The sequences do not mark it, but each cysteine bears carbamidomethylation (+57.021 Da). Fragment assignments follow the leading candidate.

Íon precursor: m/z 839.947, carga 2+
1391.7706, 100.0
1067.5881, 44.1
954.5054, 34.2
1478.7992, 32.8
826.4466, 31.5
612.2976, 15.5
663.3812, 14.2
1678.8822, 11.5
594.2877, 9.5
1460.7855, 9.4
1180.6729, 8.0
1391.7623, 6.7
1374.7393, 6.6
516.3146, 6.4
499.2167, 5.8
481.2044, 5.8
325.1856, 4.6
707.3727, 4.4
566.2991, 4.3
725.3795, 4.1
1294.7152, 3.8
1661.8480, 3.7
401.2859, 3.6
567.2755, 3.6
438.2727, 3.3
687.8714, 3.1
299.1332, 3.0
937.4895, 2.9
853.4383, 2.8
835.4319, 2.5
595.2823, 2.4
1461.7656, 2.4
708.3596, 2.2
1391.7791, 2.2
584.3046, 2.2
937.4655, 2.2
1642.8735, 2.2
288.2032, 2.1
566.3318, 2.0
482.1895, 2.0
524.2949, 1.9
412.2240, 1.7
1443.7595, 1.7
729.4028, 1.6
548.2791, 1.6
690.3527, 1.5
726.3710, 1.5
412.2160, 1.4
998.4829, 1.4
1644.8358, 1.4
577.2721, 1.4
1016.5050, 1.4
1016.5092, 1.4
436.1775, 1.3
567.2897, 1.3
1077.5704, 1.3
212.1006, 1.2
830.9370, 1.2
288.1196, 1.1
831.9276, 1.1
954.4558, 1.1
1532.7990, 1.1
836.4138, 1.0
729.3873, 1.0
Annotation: 288.2032 is y2 +LR | 401.2859 is y3 +I | 516.3146 is y4 +D | 663.3812 is y5 +F | 826.4466 is y6 +Y | 954.5054 is y7 +Q | 1067.5881 is y8 +L | 1180.6729 is y9 +I | 1294.7152 is y10 +N | 1391.7706 is y11 +P | 1478.7992 is y12 +S | 288.1196 is b3 +EAS | 499.2167 is b5 +PN | 612.2976 is b6 +I | 725.3795 is b7 +L | 853.4383 is b8 +Q | 1016.5050 is b9 +Y | 1374.7393 is y11-NH3 | 687.8714 is y11-NH3++ | 1460.7855 is y12-H2O | 1461.7656 is y12-NH3 | 1532.7990 is y13-NH3 | 481.2044 is b5-H2O | 482.1895 is b5-NH3 | 594.2877 is b6-H2O | 707.3727 is b7-H2O | 708.3596 is b7-NH3 | 835.4319 is b8-H2O | 836.4138 is b8-NH3 | 584.3046 is a6 | 830.9370 is parent-H2O++ | 1678.8822 is parent | 299.1332 is internal SPN | 325.1856 is internal PNI | 412.2160 is internal SPNI | 438.2727 is internal PNIL | 566.3318 is internal PNILQ
Likeliest peptide: EASPNILQYFDILR [99%]
Formula: C77H119N19O23 | Intensity explained: 88% | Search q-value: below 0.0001 | Species: Chryseobacterium nematophagum | Observed mass: 1677.879 Da | Order taken from the database: E1-A2, L13-R14

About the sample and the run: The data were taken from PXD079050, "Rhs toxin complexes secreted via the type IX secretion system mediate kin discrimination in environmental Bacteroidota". The sample analysed here came from Chryseobacterium nematophagum. Sample details: material: culture supernatant (secreted proteins); time: overnight culture; extract: TCA precipitation. Enzyme used for proteolysis: trypsin. Data acquired on timsTOF HT.